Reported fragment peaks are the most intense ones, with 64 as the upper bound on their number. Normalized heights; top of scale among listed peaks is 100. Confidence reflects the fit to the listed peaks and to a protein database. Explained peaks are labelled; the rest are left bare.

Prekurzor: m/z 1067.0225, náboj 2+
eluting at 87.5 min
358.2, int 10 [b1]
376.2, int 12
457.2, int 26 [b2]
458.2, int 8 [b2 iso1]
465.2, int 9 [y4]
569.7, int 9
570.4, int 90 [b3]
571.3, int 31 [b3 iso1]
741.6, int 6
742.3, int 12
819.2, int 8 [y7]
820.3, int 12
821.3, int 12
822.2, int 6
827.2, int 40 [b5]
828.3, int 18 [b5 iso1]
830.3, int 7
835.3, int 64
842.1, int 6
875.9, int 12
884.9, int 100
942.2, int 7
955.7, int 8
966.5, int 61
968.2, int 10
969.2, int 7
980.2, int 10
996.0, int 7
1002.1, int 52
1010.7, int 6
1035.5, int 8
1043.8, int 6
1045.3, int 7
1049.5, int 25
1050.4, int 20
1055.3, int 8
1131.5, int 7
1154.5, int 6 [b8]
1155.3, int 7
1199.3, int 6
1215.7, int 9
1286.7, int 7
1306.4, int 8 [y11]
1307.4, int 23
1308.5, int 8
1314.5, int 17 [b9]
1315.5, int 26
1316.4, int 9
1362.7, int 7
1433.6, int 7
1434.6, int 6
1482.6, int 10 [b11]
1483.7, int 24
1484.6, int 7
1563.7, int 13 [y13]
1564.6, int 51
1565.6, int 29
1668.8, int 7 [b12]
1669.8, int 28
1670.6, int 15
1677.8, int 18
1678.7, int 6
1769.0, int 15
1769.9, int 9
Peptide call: [+229.1629]-QVLPC[+57.0215]PDDC[+57.0215]PAWVYAL
How sure: secure, 99%
Other candidates: none close
PTMs: a TMT 6/10/11-plex tag on the N-terminus, carbamidomethylation on C5 and carbamidomethylation on C9
Chemical formula: C94[13C]4H146N21[15N]O27S2
Calculated mass: 2132.0274 Da
Explained intensity: 27%
Protein: Tyrosine-protein kinase transmembrane receptor ROR2 (ROR2, Q01974)
Position in protein: 709-724
Species: Homo sapiens
Observed mass: 2132.030 Da

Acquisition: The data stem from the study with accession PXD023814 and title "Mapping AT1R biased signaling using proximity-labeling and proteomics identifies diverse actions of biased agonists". Sample organism: Homo sapiens. Experimental condition: material: cells (streptavidin-enriched proximity-labeled proteins); genotype: doxycycline-inducible AT1R-APEX overexpression; extract: biotin-streptavidin enrichment; method: TMT multiplexed labeling, Orbitrap. The protease here was trypsin. Fragmentation = CID. Fragment m/z values are accurate only to about 0.5.